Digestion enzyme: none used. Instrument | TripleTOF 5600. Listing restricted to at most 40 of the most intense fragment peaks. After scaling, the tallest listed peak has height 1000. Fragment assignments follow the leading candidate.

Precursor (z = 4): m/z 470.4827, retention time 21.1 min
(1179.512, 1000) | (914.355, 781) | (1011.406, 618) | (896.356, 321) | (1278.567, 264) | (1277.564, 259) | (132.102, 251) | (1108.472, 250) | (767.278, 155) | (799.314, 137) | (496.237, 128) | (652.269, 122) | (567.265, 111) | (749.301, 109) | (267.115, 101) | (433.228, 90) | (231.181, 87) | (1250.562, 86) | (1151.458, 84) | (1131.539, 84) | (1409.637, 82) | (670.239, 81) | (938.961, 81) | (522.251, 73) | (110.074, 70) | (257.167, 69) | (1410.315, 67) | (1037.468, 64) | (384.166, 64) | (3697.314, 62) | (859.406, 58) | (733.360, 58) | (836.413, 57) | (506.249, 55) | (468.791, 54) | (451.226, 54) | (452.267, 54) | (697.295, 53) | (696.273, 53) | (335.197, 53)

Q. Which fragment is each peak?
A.
496.237 → b4
567.265 → b5
799.314 → b7
914.355 → b8
1011.406 → b9
1108.472 → b10
1179.512 → b11
1278.567 → b12
652.269 → b6-18
896.356 → b8-18
1250.562 → a12
110.074 → Imm-H

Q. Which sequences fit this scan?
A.
1. FPNHACEDPPAVLLEVQ, 99%